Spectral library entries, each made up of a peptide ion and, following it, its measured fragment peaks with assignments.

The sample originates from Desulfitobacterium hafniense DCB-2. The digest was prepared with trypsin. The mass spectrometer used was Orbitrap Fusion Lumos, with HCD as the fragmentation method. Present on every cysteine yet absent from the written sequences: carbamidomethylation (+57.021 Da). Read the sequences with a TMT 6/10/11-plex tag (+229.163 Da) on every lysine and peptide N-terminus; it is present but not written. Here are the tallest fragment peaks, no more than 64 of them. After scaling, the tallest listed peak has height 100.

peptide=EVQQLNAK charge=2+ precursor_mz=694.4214
110.072	10	?
136.076	4	?
154.733	3	?
173.150	4	?
175.120	4	?
176.160	4	?
178.249	19	?
178.256	24	?
186.154	7	?
188.160	10	?
208.928	4	?
215.919	3	?
227.489	4	?
228.135	7	int. VQ
230.171	100	tag ion
230.178	5	?
239.114	4	?
240.099	5	?
254.194	4	?
257.125	6	int. QQ
265.756	3	?
283.270	5	?
286.486	4	?
294.551	4	?
301.207	3	?
330.436	4	?
331.219	32	a1
339.168	4	?
341.999	5	?
359.214	76	b1
376.277	30	y1
426.030	4	?
430.288	24	a2
447.315	26	y2
458.283	33	b2
511.726	4	?
558.347	9	a3
561.358	25	y3
586.342	43	b3
603.369	7	?
674.442	29	y4
685.908	15	parent-NH3++
686.407	16	a4
714.401	46	b4
785.477	12	y5-NH3
802.500	20	y5
813.618	4	?
827.485	22	b5
868.811	4	?
913.533	17	y6-NH3
930.559	19	y6
941.526	23	b6
1012.566	11	b7
1029.627	20	y7
1030.574	11	?
1158.673	8	?
1198.881	5	?
1212.684	5	?
1213.682	14	?
1215.690	7	?
1227.951	5	?
1229.708	29	?
1230.708	35	?
1232.716	20	?
Chance of being right: 99%

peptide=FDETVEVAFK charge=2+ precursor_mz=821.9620
120.081	4	F immonium
173.150	3	?
175.157	3	?
176.160	7	?
178.254	2	?
186.154	4	?
188.160	13	?
201.124	4	int. TV
218.151	3	?
229.119	4	int. VE
229.168	2	?
230.171	98	tag ion
245.078	3	int. DE
328.115	5	int. DET-H2O
330.167	4	int. ETV
346.126	4	int. DET
349.245	17	a1
365.220	4	?
366.218	2	?
376.278	39	y1
377.241	19	b1
394.267	4	?
420.283	7	?
427.184	4	?
436.258	2	?
492.268	74	b2
523.347	40	y2
574.239	3	?
593.317	19	a3
594.385	45	y3
621.312	44	b3
678.333	11	?
693.454	27	y4
694.365	17	a4
704.349	10	b4-H2O
722.360	54	b4
749.408	3	?
777.402	5	?
793.434	16	?
799.950	2	?
803.418	8	b5-H2O
804.486	4	y5-H2O
812.958	6	parent-H2O++
921.566	11	y6
922.477	18	a6
932.462	4	b6-H2O
950.472	100	b6
1021.546	7	a7
1022.615	10	y7
1031.530	2	b7-H2O
1049.541	41	b7
1102.569	2	b8-H2O
1120.579	27	b8
1133.647	3	y8-H2O
1151.657	9	y8
1239.651	2	a9
1266.684	7	y9
1267.650	6	b9
1285.659	2	?
1413.753	5	?
1467.774	3	?
1484.792	14	?
1485.791	16	?
1488.798	6	?
Chance of being right: 99%

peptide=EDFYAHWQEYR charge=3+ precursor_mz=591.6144
110.072	100	H immonium
116.071	3	?
120.081	10	F immonium
132.081	2	?
136.076	56	Y immonium
158.093	9	y1-NH3
159.092	26	W immonium
170.061	6	?
175.120	21	y1
178.252	4	?
181.109	4	int. AH-CO
192.078	3	?
204.114	3	?
206.093	5	?
209.104	6	int. AH
230.171	18	tag ion
235.109	2	int. YA
240.099	2	int. QE-H2O
258.110	3	int. QE
265.120	2	?
296.152	8	int. HW-CO
298.120	5	?
315.147	8	int. WQ
321.157	8	y2-NH3
324.147	7	int. HW
331.220	10	a1
338.184	39	y2
359.215	38	b1
376.278	6	?
395.185	3	int. AHW
402.257	4	?
432.190	3	?
434.196	2	?
444.190	5	int. WQE
459.717	7	y6++
467.227	10	y3
474.242	78	b2
478.289	13	?
482.743	2	?
496.740	5	b6++
505.321	3	?
506.284	20	?
560.249	3	?
577.275	5	y4-H2O
578.260	8	y4-NH3
593.316	15	a3
595.286	35	y4
621.311	73	b3
654.311	2	?
718.832	2	?
746.328	3	?
747.316	4	?
756.380	28	a4
764.340	5	y5-NH3
781.366	81	y5
784.375	72	b4
827.417	15	a5
855.412	66	b5
918.425	21	y6
964.476	4	a6
989.462	12	y7
992.471	5	b6
1152.525	3	y8
1153.529	4	y8 13C
Chance of being right: 99%

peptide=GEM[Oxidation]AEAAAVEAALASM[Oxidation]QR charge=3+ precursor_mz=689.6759
102.055	12	E immonium
136.076	15	?
143.118	12	?
171.113	12	?
175.120	19	y1
183.150	8	?
188.071	16	?
201.088	22	?
201.124	7	?
229.119	17	?
230.171	14	tag ion
272.125	17	int. AEA
282.140	21	?
286.152	13	y2-NH3
300.157	12	int. AVE
303.179	13	y2
317.659	17	?
350.181	10	?
359.215	8	?
360.200	8	?
368.182	7	?
376.278	10	?
382.180	60	?
385.699	9	?
386.216	7	y3-CH4SO
394.696	8	?
408.694	10	?
416.236	16	b2
417.699	100	?
453.217	72	?
463.235	8	?
463.736	9	?
472.299	13	?
473.249	33	y4-CH4SO
482.259	7	?
488.736	36	?
537.247	27	y4
544.286	55	y5-CH4SO
563.272	44	b3
608.284	38	y5
634.310	44	b4
657.370	42	y6-CH4SO
699.354	16	b5-CH4SO
703.422	21	?
716.421	8	?
721.369	23	y6
728.407	46	y7-CH4SO
763.352	56	b5
770.391	19	b6-CH4SO
787.458	7	?
792.406	18	y7
799.445	43	y8-CH4SO
834.389	62	b6
841.428	28	b7-CH4SO
858.495	7	?
863.443	15	y8
905.427	59	b7
912.466	26	b8-CH4SO
913.558	14	?
928.487	50	y9-CH4SO
976.464	86	b8
992.486	17	y9
1027.556	17	y10-CH4SO
1075.532	9	b9
Chance of being right: 99%

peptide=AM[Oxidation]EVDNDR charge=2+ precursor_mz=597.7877
112.087	2	R-NH3 immonium
116.071	3	?
158.093	6	y1-NH3
175.119	43	y1
178.252	4	?
188.160	2	?
213.087	3	?
230.078	3	?
230.171	16	tag ion
255.110	2	?
273.120	5	y2-NH3
273.213	11	a1
274.221	3	?
290.147	3	y2
301.209	11	b1
344.158	5	?
356.251	2	?
370.137	3	?
384.246	5	b2-CH4SO
387.164	6	y3-NH3
404.190	37	y3
448.245	2	b2
459.279	6	?
485.164	2	?
485.294	4	?
486.326	4	?
502.191	2	y4-NH3
508.753	2	?
513.290	16	b3-CH4SO
519.218	3	y4
522.770	25	?
556.783	3	?
557.274	2	?
565.788	100	parent-CH4SO++
574.224	2	?
577.288	5	b3
584.363	3	?
587.245	2	?
590.275	5	?
612.358	6	b4-CH4SO
618.287	10	y5
641.348	2	?
655.401	2	?
676.357	2	b4
727.386	25	b5-CH4SO
729.318	2	y6-H2O
747.330	7	y6
791.385	3	b5
802.336	2	?
804.352	2	?
830.367	9	y7-CH4SO
841.429	4	b6-CH4SO
870.421	2	?
873.374	4	?
887.405	3	?
901.405	6	?
955.416	5	?
956.455	12	b7-CH4SO
958.426	3	?
972.442	17	?
973.441	22	?
975.452	10	?
976.450	12	?
1037.439	2	?
Chance of being right: 99%

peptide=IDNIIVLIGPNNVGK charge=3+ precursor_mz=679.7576
101.131	3	?
155.082	4	int. GP
166.000	3	?
167.083	4	?
178.252	75	?
179.770	5	?
179.825	4	?
212.104	19	int. PN
213.159	4	int. IV
213.926	3	?
227.715	4	?
230.171	23	tag ion
230.178	3	?
266.981	4	?
269.126	6	int. GPN
294.886	4	?
308.808	4	?
309.119	4	?
314.101	4	?
315.194	4	y4-NH3++
326.147	12	int. PNN
338.147	5	?
343.255	6	b1
343.456	4	?
369.654	5	?
376.277	26	y1
397.221	5	?
400.254	7	?
412.324	4	?
429.258	4	y6++
433.300	100	y2
448.185	6	?
458.284	18	b2
482.843	4	?
499.763	4	?
532.368	22	y3
546.383	13	?
572.182	6	?
572.327	35	b3
598.099	4	?
646.411	18	y4
657.416	27	a4
659.468	6	?
666.190	6	?
667.398	5	b4-H2O
682.699	4	?
685.411	84	b4
760.454	9	y5
798.496	71	b5
852.038	4	?
857.507	19	y6
897.499	7	y7-NH3
897.564	48	b6
898.567	51	b6 13C
914.530	21	y7
915.533	28	?
983.660	6	?
1010.648	19	b7
1011.651	27	?
1028.607	5	?
1124.738	7	?
1171.589	4	?
1273.355	4	?
1729.482	4	?
Chance of being right: 99%